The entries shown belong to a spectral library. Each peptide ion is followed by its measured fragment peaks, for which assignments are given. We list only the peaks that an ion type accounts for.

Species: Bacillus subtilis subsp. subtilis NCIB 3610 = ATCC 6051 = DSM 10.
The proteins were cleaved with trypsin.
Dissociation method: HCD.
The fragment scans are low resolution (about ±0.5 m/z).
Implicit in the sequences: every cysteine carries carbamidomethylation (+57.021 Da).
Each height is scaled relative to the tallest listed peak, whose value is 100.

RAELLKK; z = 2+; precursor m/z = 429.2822
m=257.25;h=5 [y2-H2O]
m=275.26;h=17 [y2]
m=329.23;h=4 [a3]
m=340.19;h=4 [b3-NH3]
m=357.20;h=16 [b3]
m=358.28;h=2 [b3 13C]
m=388.37;h=3 [y3]
m=420.56;h=33 [precursor-H2O++]
m=442.27;h=7 [a4]
m=453.19;h=6 [b4-NH3]
m=454.28;h=1 [b4-NH3 13C]
m=470.22;h=31 [b4]
m=471.26;h=4 [b4 13C]
m=501.29;h=2 [y4]
m=566.24;h=5 [b5-NH3]
m=567.40;h=2 [b5-NH3 13C]
m=583.25;h=81 [b5]
m=584.25;h=14 [b5 13C]
m=694.35;h=12 [b6-NH3]
m=695.36;h=2 [b6-NH3 13C]
m=711.41;h=100 [b6]
m=712.39;h=25 [b6 13C]
How sure: 99%